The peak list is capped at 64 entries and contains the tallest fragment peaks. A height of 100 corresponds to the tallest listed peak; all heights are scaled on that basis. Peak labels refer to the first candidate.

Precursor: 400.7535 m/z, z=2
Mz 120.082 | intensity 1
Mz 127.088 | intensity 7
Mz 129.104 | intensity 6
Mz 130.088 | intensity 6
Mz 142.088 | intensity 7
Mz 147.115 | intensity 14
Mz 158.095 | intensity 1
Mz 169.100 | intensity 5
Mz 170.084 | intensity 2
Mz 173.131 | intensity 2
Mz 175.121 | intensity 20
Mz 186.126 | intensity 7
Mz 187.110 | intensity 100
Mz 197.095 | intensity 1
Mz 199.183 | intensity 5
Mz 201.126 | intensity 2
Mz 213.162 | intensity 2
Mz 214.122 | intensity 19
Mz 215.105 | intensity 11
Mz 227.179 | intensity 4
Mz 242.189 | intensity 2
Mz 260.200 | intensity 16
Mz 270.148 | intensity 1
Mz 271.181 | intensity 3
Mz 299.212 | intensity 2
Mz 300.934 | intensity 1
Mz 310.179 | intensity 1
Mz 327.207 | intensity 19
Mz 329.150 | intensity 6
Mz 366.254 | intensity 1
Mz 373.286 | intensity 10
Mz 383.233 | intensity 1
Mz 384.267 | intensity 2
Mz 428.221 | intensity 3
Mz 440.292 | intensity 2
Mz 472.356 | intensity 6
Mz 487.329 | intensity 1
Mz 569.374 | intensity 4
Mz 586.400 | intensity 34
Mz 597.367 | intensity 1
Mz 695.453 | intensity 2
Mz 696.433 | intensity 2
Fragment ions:
| m/z | ion |
|---|---|
| 147.115 | y1 |
| 260.200 | y2 |
| 373.286 | y3 |
| 472.356 | y4 |
| 586.400 | y5 |
| 215.105 | b2 |
| 329.150 | b3 |
| 428.221 | b4 |
| 129.104 | y1-H2O |
| 130.088 | y1-NH3 |
| 242.189 | y2-H2O |
| 569.374 | y5-NH3 |
| 197.095 | b2-H2O |
| 187.110 | a2 |
| 186.126 | VN-CO internal |
| 199.183 | II-CO internal |
| 213.162 | VI internal |
| 214.122 | VN internal |
| 227.179 | II internal |
| 327.207 | NVI internal |
| 440.292 | NVII internal |
What it could be:
1. DVNVIIK (prob. 99%)
Modifications: none
Formula: C36H65N9O11
Matched intensity: 81%
Bonds covered: 5 of 6
Organism: Carnobacterium divergens
Observed mass: 799.492 Da
Order not fixed by the main ion series: D1-V2

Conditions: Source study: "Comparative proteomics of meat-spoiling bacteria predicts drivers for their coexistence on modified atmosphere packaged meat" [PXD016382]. Conditions of this sample: material: bacterial cells; medium: meat simulation medium; time: exponential growth phase. The digest was prepared with trypsin. MS/MS on Q Exactive HF-X, fragmentation by HCD.